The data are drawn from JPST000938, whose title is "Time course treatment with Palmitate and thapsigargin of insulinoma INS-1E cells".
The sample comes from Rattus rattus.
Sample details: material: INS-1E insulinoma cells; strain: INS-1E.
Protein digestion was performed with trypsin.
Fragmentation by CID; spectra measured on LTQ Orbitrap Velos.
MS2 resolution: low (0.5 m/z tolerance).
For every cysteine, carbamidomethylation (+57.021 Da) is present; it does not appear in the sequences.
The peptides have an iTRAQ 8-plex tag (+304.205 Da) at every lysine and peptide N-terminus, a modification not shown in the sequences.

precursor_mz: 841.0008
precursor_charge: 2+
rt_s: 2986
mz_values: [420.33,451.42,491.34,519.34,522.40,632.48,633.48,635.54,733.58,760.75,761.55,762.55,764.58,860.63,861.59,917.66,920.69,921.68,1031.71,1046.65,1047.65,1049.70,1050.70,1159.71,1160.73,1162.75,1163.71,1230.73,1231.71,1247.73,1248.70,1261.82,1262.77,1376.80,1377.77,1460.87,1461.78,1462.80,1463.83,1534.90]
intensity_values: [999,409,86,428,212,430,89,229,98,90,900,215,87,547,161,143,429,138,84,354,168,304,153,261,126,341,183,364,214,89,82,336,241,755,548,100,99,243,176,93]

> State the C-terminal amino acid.
Lysine [K].

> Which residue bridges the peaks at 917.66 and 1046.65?
Difference 128.99, in line with glutamate (E) (residue mass 129.04).

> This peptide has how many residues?
A total of 10 residues.

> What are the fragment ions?
* 420.33 = b1
* 451.42 = y1
* 491.34 = a2
* 519.34 = b2
* 522.40 = y2
* 632.48 = b3
* 633.48 = b3 isotope
* 635.54 = y3
* 733.58 = a4
* 761.55 = b4
* 762.55 = b4 isotope
* 764.58 = y4
* 860.63 = b5
* 861.59 = b5 isotope
* 917.66 = b6
* 920.69 = y6
* 921.68 = y6 isotope
* 1031.71 = y7-H2O
* 1046.65 = b7
* 1047.65 = b7 isotope
* 1049.70 = y7
* 1050.70 = y7 isotope
* 1159.71 = b8
* 1160.73 = b8 isotope
* 1162.75 = y8
* 1163.71 = y8 isotope
* 1230.73 = b9
* 1231.71 = b9 isotope
* 1261.82 = y9
* 1262.77 = y9 isotope

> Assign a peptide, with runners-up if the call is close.
DVLEVGELAK 99%

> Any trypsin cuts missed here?
Missed cleavages: none.

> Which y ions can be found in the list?
y1, y2, y3, y4, y6, y7, y8 and y9.

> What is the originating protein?
N-alpha-acetyltransferase 50 (Naa50, A0A8I5ZQ10, Rattus norvegicus), residues 59 to 68.